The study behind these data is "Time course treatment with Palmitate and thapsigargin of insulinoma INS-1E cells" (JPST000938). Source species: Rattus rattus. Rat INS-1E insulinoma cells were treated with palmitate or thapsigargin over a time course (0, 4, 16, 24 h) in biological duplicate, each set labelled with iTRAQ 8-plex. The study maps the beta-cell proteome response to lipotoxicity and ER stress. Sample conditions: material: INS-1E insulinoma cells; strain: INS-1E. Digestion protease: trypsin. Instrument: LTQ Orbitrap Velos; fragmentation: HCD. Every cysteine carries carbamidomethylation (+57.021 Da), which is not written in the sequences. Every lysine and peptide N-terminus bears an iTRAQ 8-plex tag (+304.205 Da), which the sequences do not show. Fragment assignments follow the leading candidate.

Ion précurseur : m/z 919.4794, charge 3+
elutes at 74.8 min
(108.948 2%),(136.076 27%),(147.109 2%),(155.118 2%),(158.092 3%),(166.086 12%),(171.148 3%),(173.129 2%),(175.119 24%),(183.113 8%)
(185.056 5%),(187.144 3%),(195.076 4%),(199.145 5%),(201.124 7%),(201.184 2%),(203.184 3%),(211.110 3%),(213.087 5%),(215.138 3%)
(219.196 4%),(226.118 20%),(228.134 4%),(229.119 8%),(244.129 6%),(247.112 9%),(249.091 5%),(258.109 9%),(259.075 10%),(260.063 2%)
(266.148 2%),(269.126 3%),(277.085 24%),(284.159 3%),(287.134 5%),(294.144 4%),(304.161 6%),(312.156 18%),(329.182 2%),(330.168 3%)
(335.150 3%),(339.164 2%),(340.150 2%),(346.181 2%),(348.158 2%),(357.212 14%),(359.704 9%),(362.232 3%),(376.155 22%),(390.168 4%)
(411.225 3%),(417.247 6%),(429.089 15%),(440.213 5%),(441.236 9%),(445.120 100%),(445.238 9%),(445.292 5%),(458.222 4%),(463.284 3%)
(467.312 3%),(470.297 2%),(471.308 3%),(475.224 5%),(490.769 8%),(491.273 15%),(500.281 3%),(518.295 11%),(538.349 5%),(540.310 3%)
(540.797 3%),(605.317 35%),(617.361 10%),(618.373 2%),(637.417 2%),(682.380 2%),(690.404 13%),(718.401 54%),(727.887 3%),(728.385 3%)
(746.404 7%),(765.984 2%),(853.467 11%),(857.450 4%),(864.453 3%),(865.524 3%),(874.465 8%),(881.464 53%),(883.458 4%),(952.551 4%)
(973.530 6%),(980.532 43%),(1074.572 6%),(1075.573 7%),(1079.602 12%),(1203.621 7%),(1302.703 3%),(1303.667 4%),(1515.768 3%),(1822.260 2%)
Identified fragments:
imm. Y 136.08
y1-17 158.09
int VV-28 171.15
int TV-28 173.13
y1 175.12
int TV-18 183.11
int TL-28 187.14
int VV 199.15
int TV 201.12
int EV-18 211.11
int TL 215.14
int NL 228.13
int EV 229.12
int VM(ox) 247.11
int M(ox)E-28 249.09
int QE 258.11
int M(ox)E-18 259.08
int M(ox)E 277.09
y2-17 287.13
y2 304.16
int VET-18 312.16
int TVQ 329.18
int VET 330.17
int VVM(ox) 346.18
b1 362.23
int VM(ox)E 376.16
y3 417.25
int ETVQ 458.22
a2 463.28
int VVM(ox)E 475.22
b2 491.27
y4-18 500.28
y4 518.30
b3 605.32
y5 617.36
y5 M+1 618.37
a4 690.40
b4 718.40
y6-18 728.39
y6 746.40
a5 853.47
y7 874.47
b5 881.46
a6 952.55
y8 973.53
b6 980.53
y9 1074.57
y9 M+1 1075.57
b7 1079.60
y10 1203.62
y11 1302.70
Match: GENLYVVM(ox)EVVETVQEVTLER
Confidence: 99%
Molecular formula: C113[13C]7H198N29[15N]O41S | Monoisotopic mass: 2755.4257 Da | Precursor mass error: -3.4 ppm | Protein: Gasdermin A (Gsdma, D3ZA32) | Residues: 148-168 | Neutral mass: 2755.416 Da